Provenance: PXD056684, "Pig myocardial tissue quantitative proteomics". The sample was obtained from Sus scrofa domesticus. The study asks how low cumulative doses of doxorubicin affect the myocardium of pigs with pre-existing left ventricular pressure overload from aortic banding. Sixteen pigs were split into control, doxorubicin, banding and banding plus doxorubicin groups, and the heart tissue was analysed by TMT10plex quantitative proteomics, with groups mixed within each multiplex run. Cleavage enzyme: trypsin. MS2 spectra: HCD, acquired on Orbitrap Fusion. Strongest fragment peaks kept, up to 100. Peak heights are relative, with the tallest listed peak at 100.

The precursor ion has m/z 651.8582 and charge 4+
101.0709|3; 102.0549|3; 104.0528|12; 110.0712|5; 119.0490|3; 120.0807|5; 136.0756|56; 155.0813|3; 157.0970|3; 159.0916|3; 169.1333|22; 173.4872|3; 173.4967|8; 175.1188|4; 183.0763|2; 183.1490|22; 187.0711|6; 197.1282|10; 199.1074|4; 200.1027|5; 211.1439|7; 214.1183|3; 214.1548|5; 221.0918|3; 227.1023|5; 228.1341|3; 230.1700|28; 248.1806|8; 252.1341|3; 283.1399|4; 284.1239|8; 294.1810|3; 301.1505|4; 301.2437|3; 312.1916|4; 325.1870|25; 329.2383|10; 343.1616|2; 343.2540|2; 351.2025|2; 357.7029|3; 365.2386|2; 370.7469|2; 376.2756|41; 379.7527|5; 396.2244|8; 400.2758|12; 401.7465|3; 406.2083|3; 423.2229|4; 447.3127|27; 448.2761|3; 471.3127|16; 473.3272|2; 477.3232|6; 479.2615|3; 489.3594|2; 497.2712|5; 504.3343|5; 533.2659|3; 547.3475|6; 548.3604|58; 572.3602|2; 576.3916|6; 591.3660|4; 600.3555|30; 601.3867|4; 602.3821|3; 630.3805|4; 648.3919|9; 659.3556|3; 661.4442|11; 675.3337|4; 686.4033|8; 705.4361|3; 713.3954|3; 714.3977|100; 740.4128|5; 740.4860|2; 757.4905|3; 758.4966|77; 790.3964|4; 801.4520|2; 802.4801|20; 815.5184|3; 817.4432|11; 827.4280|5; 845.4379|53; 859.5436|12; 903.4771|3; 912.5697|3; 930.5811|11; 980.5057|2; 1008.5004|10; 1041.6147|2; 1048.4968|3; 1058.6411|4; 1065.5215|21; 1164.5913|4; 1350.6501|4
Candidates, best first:
- (+229.16)-VAAENMYGVGEPVQATPITAK(+229.16): 99%
Elemental formula: C110[13C]8H192N26[15N]2O35S | Matched intensity: 82% | Bonds covered: 18 of 20 | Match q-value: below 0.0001 | Precursor neutral mass: 2603.404 Da | Order not fixed by the main ion series: G10-E11, P12-V13
Peak annotations:
immonium Q 101.0709
immonium E 102.0549
immonium M 104.0528
immonium Y 136.0756
internal-GV 157.0970
internal-PV-CO 169.1333
internal-PI-CO 183.1490
internal-GE 187.0711
internal-PV 197.1282
internal-TP 199.1074
internal-QA 200.1027
internal-PI 211.1439
internal-GVG 214.1183
internal-YG 221.0918
internal-EP 227.1023
internal-VQ 228.1341
cleaved tag 230.1700
internal-QAT-H2O 283.1399
internal-GEP 284.1239
internal-TPI-H2O 294.1810
internal-QAT 301.1505
a1 301.2437
internal-TPI 312.1916
internal-PVQ 325.1870
b1 329.2383
internal-GVGE 343.1616
y5-H2O(2+) 370.7469
y1 376.2756
y5(2+) 379.7527
internal-PVQA 396.2244
b2 400.2758
y2 447.3127
b3 471.3127
internal-PVQAT 497.2712
y3 548.3604
a4 572.3602
b4 600.3555
y4 661.4442
a5 686.4033
b5 714.3977
y5-H2O 740.4860
y5 758.4966
a6 817.4432
b6-H2O 827.4280
b6 845.4379
y6 859.5436
y7-H2O 912.5697
y7 930.5811
a7 980.5057
b7 1008.5004
y8-NH3 1041.6147
b8-NH3 1048.4968
y8 1058.6411
b8 1065.5215
b9 1164.5913
b11 1350.6501